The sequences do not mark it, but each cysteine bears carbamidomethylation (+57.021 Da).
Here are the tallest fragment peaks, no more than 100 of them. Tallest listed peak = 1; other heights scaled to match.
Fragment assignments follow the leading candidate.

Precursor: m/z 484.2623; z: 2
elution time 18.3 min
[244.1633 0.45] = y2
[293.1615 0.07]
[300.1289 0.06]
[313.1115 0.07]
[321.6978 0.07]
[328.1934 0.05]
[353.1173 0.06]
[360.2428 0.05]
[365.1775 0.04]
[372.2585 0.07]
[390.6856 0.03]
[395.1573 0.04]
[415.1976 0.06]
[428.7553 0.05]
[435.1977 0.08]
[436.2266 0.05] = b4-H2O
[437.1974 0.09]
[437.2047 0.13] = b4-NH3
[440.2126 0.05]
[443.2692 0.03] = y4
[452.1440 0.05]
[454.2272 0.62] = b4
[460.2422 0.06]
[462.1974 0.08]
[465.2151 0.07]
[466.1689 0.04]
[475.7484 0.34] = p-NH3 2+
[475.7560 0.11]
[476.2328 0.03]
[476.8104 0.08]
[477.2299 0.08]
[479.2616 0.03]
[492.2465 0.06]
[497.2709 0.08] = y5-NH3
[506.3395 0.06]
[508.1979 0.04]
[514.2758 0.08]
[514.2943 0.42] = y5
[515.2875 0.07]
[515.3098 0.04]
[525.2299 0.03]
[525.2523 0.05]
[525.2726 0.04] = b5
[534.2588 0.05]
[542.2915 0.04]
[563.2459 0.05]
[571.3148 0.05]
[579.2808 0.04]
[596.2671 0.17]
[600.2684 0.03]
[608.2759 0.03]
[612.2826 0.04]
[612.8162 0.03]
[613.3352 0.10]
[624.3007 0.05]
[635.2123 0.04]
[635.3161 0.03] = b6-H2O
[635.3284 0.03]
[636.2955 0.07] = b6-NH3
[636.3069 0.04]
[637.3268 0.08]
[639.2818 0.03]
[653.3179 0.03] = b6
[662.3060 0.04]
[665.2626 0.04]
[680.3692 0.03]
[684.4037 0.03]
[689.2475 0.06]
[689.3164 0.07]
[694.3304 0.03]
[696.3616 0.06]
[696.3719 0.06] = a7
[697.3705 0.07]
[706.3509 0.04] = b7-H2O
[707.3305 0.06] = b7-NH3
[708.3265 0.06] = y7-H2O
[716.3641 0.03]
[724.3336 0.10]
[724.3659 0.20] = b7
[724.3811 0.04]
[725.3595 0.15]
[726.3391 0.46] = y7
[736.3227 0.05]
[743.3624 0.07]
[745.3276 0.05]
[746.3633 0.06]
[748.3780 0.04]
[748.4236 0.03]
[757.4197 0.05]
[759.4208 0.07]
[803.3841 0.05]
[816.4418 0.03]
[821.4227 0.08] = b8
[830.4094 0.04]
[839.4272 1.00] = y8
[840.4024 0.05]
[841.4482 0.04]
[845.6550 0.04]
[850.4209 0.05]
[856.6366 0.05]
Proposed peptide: KLN(-nh3)DAQAPK
Match confidence: likely

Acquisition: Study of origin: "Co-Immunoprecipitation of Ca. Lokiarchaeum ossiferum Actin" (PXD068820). The origin of the sample is Candidatus Lokiarchaeum ossiferum. Mild formaldehyde crosslinking, detergent lysis, anti-Lokiactin or IgG magnetic-bead IP; on-bead LysC/trypsin digestion, C18 StageTips; nanoLC (Aurora C18, 60 min gradient) on timsTOF HT in DDA-PASEF mode; FragPipe label-free quantification. Conditions of this sample: material: formaldehyde-crosslinked cell lysate; treatment: anti-Lokiactin antibody pull-down; extract: immunoprecipitation, on-bead digest. Peptides were produced with trypsin as the protease. Acquisition instrument: timsTOF HT.